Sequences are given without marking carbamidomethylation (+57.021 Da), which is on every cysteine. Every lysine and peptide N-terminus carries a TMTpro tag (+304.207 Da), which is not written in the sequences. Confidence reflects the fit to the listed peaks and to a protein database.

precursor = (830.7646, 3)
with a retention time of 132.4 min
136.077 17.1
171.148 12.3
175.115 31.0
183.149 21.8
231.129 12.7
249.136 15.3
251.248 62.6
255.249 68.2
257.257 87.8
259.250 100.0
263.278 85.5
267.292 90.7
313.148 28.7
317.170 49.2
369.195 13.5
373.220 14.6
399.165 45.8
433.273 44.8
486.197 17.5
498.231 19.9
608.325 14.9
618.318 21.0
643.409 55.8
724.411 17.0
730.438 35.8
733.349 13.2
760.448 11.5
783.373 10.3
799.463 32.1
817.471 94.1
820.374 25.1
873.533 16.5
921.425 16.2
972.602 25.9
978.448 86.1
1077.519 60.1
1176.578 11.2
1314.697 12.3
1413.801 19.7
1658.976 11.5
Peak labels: 618.318 [y5]; 733.349 [y6 +D]; 820.374 [y7 +S]; 921.425 [y8 +T]; 978.448 [y9 +G]; 1077.519 [y10 +V]; 1176.578 [y11 +V]; 433.273 [b1 +Q]; 643.409 [b3 +PI]; 730.438 [b4 +S]; 817.471 [b5 +S]; 1314.697 [b9]; 799.463 [b5-H2O]; 399.165 [internal PWD]; 486.197 [internal SPWD]; 498.231 [internal PWDV]
Proposed sequence: QPISSPWDVVVGTSDSEVQR
Reliability: very strong
Modified residues: only the fixed ones | Chemical formula: C102[13C]7H173N27[15N]2O37 | Explained intensity: 41% | Stretches of unproven order: P2-I3, P6-V9, S16-R20

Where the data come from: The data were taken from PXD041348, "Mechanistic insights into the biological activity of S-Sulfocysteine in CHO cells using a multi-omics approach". This one is from Cricetulus griseus. Sample conditions: run type: fraction series; strain: CHO-K1 GS; material: cells; extract: tryptic peptides, high pH reversed-phase fraction; fraction: fraction 3. Proteins were digested with trypsin. Measured on timsTOF Pro.